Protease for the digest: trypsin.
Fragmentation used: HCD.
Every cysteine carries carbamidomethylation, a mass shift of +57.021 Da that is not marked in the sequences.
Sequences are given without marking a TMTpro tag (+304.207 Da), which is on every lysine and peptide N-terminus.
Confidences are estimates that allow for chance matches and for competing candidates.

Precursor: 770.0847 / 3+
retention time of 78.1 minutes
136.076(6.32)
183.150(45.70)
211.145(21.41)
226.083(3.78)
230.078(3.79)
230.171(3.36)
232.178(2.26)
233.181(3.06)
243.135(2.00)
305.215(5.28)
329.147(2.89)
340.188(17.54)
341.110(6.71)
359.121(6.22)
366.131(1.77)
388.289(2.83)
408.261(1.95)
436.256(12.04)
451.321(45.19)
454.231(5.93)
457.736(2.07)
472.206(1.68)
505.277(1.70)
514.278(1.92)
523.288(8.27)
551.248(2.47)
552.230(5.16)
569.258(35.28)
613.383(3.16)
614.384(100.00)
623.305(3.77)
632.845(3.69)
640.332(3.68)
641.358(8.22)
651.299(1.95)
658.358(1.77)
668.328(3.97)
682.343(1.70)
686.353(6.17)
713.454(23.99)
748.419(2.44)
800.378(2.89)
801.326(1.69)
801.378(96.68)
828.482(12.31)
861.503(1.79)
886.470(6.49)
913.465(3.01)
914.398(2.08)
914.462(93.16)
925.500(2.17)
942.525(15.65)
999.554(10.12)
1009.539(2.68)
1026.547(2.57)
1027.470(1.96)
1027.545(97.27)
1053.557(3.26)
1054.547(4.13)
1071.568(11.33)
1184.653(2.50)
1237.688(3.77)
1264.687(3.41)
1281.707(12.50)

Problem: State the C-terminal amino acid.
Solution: Lysine, written K.

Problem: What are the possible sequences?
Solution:
- MSYDLLPIENDVYK | confident

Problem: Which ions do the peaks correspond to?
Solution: y2 = 614.384, b6 = 1027.545, b4 = 801.378, b5 = 914.462, LP-CO internal = 183.150, y1 = 451.321, PIEND internal = 569.258, y3 = 713.454, LP internal = 211.145, PIE internal = 340.188, y5 = 942.525, y8 = 1281.707, y4 = 828.482, b1 = 436.256, y6 = 1071.568, a6 = 999.554, b2 = 523.288, y8²⁺ = 641.358, END-H2O internal = 341.110, a5 = 886.470, Imm-Y = 136.076, END internal = 359.121, b3 = 686.353, PIEN internal = 454.231, whole tag = 305.215, y6-NH3 = 1054.547, PIENDV internal = 668.328, ND internal = 230.078, b8 = 1237.688, y8-NH3²⁺ = 632.845, y8-NH3 = 1264.687, y6-H2O = 1053.557, NDV internal = 329.147, b6-H2O = 1009.539, y7 = 1184.653, y5-NH3 = 925.500, IE internal = 243.135, a1 = 408.261, SYD internal = 366.131, a3 = 658.358, b2-H2O = 505.277, IEND internal = 472.206